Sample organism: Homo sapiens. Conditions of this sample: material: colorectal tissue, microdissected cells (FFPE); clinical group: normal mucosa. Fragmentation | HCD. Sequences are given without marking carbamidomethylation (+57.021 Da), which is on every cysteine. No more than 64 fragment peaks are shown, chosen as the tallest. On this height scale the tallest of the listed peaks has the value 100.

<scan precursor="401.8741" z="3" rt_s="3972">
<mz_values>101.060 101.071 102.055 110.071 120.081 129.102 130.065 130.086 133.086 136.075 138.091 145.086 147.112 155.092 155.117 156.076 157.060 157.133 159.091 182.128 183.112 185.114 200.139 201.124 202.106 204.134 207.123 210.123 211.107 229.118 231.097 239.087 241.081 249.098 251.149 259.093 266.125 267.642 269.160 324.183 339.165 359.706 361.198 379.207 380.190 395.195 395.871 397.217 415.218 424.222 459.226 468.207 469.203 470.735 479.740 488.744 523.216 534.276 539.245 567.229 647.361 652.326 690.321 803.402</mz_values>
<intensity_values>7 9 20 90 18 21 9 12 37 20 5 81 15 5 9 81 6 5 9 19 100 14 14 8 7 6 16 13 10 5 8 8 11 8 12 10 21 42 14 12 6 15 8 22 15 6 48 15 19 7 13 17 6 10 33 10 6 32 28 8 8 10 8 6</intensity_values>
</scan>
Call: QVEEALHQLH
ID confidence: 99%
Molecular formula: C52H82N16O17 | Theoretical neutral mass: 1202.6044 Da | Mass error: -3.2 ppm | Matched intensity: 58% | Bond coverage: 8 of 9 | Species: Homo sapiens | Measured neutral mass: 1202.600 Da | Order taken from the database: Q1-V2
Peak annotations: H immonium 110.071; y1 156.076; p-H2O 3+ 395.871; y4 2+ 267.642; y8-H2O 2+ 479.740; y4 534.276; b5-H2O 539.245; y3-H2O 379.207; internal HQ 266.125; E immonium 102.055; y7-H2O 2+ 415.218; b4-H2O 468.207; y6 2+ 359.706; y3 397.217; y3-NH3 380.190; y2 269.160; a2 200.139; b8-H2O 2+ 459.226; b2-H2O 210.123; y5 2+ 324.183; y2-H2O 251.149; internal EE-H2O 241.081; b6-H2O 652.326; internal EE 259.093; b2-NH3 211.107; y8 2+ 488.744; a1 101.071; internal EE-CO 231.097; internal VE-CO 201.124; y5 647.361; y7 2+ 424.222; b7-H2O 2+ 395.195; b3-H2O 339.165; internal VE 229.118